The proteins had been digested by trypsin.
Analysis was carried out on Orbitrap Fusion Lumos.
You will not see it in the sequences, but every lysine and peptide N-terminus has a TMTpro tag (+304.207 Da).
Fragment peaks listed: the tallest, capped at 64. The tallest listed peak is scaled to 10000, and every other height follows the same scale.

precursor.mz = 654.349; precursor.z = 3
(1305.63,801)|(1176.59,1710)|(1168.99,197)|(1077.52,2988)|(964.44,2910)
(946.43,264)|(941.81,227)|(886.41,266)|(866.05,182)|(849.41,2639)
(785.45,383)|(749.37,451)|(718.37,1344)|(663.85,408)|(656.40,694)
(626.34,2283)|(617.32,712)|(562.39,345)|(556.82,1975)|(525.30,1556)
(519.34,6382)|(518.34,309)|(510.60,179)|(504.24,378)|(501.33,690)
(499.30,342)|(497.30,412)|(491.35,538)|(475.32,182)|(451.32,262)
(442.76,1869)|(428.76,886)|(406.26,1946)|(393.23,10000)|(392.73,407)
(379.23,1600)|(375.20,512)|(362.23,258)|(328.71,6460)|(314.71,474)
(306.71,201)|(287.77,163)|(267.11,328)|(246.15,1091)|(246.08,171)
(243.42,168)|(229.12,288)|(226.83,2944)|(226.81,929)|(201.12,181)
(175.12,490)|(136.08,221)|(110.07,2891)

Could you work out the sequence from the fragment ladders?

The uncharged mass of the precursor at m/z 654.349 (3+) is 1960.025 Da.

Start at 19.018 (water plus a proton) and follow the y series from the C-terminus:
y1 175.12: +156.10 = R
y2 246.15: +71.03 = A
y3 375.20: +129.05 = E
y4 504.24: +129.04 = E
y5 617.32: +113.08 = L/I
y6 718.37: +101.05 = T
y7 849.41: +131.04 = M
y8 964.44: +115.03 = D
y9 1077.52: +113.08 = L/I
y10 1176.59: +99.07 = V
y11 1305.63: +129.04 = E
Gap between the last y ion and the whole peptide (MH+): 655.40 = residues not identified by this step

b series from the N-terminal end, starting value H+ (1.007):
b1 406.26: +405.25 = T with the terminal +304.21
b2 519.34: +113.08 = L/I
b3 656.40: +137.06 = H
b4 785.45: +129.05 = E

The sequence assigned to this spectrum is TIHEVLDMTIEEAR, and its computed mass is 1960.026 Da. The ladders do not distinguish L from I.

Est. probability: 99%
Matched peaks: 110.07 imm(H); 175.12 y1; 201.12 int. EV-CO; 229.12 int. EV; 246.15 y2; 267.11 int. HE; 328.71 b3++; 375.20 y3; 393.23 b4++; 406.26 b1; 442.76 b5++; 491.35 a2; 499.30 b6++; 501.33 b2-H2O; 504.24 y4; 519.34 b2; 556.82 b7++; 617.32 y5; 656.40 b3; 663.85 b9-H2O++; 718.37 y6; 785.45 b4; 849.41 y7; 946.43 y8-H2O; 964.44 y8; 1077.52 y9; 1176.59 y10; 1305.63 y11